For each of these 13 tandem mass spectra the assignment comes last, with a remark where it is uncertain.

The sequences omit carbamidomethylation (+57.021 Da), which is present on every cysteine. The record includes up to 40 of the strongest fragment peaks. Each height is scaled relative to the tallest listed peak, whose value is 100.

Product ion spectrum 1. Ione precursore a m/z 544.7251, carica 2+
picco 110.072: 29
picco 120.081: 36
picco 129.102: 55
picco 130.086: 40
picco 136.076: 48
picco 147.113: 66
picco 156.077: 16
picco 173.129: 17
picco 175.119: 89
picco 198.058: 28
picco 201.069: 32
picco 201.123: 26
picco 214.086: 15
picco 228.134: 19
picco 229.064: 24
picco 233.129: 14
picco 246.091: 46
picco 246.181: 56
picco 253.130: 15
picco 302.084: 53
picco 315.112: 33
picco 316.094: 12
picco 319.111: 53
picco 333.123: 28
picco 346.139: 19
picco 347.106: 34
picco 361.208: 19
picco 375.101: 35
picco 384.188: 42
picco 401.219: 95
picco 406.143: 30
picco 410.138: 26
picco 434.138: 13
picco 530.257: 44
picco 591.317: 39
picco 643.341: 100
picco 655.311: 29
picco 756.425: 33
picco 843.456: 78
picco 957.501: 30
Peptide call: no peptide assigned

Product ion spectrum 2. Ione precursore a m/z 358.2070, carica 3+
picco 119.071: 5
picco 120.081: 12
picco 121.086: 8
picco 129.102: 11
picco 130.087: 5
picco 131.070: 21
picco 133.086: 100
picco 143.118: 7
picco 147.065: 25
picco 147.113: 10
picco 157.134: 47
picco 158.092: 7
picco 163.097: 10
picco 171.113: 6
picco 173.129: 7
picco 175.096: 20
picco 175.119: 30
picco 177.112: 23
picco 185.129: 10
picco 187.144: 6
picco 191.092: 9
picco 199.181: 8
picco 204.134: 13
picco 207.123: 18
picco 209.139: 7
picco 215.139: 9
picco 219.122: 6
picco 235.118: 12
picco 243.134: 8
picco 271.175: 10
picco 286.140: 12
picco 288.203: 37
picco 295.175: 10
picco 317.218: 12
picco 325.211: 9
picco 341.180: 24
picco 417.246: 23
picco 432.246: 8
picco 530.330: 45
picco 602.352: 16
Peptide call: not identified

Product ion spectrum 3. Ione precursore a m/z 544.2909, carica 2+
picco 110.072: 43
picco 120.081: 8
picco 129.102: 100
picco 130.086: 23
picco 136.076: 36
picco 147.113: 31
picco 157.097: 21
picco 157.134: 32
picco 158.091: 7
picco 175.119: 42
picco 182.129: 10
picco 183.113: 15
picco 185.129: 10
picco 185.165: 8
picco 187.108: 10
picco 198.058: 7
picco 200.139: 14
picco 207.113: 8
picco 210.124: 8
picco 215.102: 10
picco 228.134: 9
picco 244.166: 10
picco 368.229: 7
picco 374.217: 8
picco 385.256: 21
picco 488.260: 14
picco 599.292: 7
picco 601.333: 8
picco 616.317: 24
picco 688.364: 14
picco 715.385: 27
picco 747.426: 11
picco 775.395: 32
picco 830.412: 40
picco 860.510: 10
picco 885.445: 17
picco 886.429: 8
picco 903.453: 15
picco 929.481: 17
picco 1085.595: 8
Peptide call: KSPVMCLPR (prob. 55%); alternatively other (prob. 45%)
Peak annotations: 175.119 y1 | 775.395 y6 | 385.256 y3 | 368.229 y3-NH3 | 158.091 y1-NH3

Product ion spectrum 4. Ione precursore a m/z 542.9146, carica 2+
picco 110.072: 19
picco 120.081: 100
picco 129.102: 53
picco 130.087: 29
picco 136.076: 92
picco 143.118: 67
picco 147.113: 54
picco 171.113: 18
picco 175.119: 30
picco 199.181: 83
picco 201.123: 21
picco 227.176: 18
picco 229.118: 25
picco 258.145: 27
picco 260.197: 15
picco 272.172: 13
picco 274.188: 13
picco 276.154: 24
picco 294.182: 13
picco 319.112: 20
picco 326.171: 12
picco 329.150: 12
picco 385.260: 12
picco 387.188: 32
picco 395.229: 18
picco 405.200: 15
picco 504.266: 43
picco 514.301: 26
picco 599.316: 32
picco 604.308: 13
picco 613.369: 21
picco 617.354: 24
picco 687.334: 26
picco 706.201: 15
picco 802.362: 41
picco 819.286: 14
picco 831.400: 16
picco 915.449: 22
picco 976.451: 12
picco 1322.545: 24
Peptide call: not identified

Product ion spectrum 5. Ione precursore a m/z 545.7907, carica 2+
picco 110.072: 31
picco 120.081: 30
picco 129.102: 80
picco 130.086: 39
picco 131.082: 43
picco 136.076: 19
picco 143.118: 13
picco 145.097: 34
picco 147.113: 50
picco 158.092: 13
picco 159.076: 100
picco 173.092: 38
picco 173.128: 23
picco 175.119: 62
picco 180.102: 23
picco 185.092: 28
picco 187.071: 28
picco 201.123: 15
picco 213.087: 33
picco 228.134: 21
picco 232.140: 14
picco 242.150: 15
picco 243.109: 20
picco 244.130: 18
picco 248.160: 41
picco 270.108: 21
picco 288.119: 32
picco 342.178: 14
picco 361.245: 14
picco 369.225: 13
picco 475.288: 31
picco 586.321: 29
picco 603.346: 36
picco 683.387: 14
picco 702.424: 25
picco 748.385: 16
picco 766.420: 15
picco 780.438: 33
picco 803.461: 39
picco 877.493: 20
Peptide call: TGETVQNITK (prob. 99%)
Share of listed intensity explained: 57%; Cleavages seen: 7 of 9; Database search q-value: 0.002; Residues whose order the peaks leave open: T1-G2, T4-V5
Peak annotations: 159.076 b2 | 129.102 y1-H2O | 147.113 y1 | 131.082 a2 | 248.160 y2 | 803.461 y7 | 130.086 y1-NH3 | 603.346 y5 | 288.119 b3 | 475.288 y4 | 586.321 y5-NH3 | 187.071 internal GE | 173.128 internal TV-CO | 228.134 internal VQ | 270.108 b3-H2O | 243.109 internal QN | 201.123 internal TV | 342.178 internal VQN | 361.245 y3

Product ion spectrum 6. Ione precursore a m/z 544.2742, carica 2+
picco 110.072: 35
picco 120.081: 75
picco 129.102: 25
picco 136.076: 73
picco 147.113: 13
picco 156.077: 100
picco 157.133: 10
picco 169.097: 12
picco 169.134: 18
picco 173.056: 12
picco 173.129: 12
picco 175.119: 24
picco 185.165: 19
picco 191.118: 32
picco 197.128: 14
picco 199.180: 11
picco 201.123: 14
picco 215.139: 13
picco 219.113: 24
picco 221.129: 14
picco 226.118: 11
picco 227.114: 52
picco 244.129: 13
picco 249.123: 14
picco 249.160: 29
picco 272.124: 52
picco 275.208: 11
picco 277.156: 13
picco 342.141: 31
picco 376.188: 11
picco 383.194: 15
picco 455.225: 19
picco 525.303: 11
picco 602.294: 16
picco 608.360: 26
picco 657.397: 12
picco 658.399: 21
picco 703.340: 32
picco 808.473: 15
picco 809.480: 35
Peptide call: not identified

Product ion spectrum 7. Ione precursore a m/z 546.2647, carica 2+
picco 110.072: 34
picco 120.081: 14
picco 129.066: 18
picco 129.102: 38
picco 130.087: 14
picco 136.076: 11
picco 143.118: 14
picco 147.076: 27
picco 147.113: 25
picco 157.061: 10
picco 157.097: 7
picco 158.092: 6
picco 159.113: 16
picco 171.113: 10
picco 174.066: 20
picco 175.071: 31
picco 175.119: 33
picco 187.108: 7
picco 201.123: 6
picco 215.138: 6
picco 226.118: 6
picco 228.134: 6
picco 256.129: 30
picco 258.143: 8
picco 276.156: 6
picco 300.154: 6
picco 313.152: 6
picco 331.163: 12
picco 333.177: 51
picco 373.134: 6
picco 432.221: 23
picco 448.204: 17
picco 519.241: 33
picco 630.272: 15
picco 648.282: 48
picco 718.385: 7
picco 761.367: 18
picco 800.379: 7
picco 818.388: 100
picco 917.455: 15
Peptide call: EAVNSEDVTK (prob. 50%); alternatively GSVSGGGQWTR (prob. 5%); alternatively other (prob. 45%)
More than one sequence is compatible with the scan.
Peak annotations for the leading candidate: 129.102 y1-H2O | 147.113 y1 | 630.272 b6 | 130.087 y1-NH3 | 300.154 b3

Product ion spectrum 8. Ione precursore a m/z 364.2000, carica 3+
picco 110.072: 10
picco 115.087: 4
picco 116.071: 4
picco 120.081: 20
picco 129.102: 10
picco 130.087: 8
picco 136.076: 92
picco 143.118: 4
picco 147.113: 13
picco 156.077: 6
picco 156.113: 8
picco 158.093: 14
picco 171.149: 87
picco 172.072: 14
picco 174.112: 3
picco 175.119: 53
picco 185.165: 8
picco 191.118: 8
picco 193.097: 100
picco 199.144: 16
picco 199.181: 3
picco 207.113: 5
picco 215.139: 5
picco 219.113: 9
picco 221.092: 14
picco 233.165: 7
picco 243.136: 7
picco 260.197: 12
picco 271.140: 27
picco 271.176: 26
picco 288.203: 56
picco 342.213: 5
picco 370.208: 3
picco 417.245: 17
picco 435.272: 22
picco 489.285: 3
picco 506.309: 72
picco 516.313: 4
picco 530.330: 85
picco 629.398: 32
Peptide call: none found

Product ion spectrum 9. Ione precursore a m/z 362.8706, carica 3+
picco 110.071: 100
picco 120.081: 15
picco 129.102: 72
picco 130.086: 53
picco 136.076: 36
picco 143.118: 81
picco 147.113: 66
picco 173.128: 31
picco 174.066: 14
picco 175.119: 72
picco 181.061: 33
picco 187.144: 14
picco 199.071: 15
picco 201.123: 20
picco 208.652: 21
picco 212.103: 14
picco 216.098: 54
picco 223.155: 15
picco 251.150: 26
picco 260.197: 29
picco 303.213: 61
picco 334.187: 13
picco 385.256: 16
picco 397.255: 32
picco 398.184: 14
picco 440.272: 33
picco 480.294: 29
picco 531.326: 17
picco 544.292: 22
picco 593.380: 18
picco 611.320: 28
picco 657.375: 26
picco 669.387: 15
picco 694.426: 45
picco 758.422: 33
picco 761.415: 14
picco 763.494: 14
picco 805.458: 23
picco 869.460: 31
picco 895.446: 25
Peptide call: LSQTLM(+15.99)HIK (prob. 99%)
Share of listed intensity explained: 48%; Cleavages seen: 7 of 8; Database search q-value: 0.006; Residues whose order the peaks leave open: L1-S2
Peak annotations: 110.071 immonium H | 129.102 y1-H2O | 147.113 y1 | 130.086 y1-NH3 | 694.426 y6-CH4SO | 758.422 y6 | 397.255 y3 | 173.128 a2 | 869.460 y7-NH3 | 260.197 y2 | 480.294 y4-CH4SO | 657.375 y5 | 544.292 y4 | 201.123 b2 | 593.380 y5-CH4SO | 398.184 internal LM(+15.99)H

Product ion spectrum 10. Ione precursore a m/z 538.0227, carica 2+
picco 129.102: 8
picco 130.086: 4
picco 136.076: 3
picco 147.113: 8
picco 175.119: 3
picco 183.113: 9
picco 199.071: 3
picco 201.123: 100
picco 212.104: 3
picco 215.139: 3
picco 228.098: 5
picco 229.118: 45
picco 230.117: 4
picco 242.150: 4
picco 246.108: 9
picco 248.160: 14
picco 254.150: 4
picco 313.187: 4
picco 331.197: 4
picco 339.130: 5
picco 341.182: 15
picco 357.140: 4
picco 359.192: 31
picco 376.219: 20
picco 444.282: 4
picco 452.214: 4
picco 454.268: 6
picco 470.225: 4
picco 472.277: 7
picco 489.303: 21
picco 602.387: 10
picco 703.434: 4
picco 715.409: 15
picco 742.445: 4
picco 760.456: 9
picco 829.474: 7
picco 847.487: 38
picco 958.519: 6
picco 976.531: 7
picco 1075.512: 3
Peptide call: no confident match

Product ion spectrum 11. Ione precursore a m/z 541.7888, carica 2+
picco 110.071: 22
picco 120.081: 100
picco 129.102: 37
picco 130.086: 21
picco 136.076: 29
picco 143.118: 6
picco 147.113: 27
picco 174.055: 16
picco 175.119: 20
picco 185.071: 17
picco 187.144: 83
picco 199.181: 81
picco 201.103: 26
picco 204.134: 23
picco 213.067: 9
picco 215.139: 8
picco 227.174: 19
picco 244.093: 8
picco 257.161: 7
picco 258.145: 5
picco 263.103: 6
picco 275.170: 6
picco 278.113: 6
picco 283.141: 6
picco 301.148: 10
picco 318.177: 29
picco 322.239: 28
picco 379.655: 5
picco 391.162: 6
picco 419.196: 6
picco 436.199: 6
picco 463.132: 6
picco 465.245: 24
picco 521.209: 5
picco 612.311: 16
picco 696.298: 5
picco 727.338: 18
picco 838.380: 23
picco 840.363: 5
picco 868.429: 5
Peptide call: no confident match

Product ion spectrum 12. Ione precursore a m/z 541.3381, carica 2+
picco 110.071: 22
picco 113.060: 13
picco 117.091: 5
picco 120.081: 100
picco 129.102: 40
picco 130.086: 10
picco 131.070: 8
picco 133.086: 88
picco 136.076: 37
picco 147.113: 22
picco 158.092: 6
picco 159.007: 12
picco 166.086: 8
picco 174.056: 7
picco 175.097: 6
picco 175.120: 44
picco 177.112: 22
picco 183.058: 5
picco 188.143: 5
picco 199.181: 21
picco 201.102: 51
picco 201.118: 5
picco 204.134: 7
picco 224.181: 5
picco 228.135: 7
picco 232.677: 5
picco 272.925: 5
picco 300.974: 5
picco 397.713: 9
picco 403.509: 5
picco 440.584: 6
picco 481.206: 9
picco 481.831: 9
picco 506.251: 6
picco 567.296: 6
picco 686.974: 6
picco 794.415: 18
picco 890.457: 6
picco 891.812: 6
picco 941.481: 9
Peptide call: no confident match

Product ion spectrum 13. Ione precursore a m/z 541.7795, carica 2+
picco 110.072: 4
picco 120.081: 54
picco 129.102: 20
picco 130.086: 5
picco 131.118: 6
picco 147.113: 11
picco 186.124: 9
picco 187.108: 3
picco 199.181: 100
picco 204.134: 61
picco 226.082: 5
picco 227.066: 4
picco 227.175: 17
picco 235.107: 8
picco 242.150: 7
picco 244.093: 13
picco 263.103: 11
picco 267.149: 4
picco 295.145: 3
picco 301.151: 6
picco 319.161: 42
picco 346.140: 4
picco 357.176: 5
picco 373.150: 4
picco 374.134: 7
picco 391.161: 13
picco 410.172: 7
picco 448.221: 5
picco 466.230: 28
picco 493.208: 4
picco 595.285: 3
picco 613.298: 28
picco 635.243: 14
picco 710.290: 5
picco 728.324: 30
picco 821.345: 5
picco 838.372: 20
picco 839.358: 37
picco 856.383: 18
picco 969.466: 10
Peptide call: ILCCKFNK (prob. 45%); alternatively other (prob. 55%)
Peak annotations: 199.181 a2 | 120.081 immonium F | 839.358 y6-NH3 | 129.102 y1-H2O | 856.383 y6 | 227.175 b2 | 147.113 y1 | 969.466 y7 | 130.086 y1-NH3

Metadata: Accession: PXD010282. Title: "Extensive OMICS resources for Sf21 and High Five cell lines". Species listed for the study: Spodoptera frugiperda and Trichoplusia ni. The protease used was trypsin. Charge deconvolution was applied to those fragments whose charge was readable.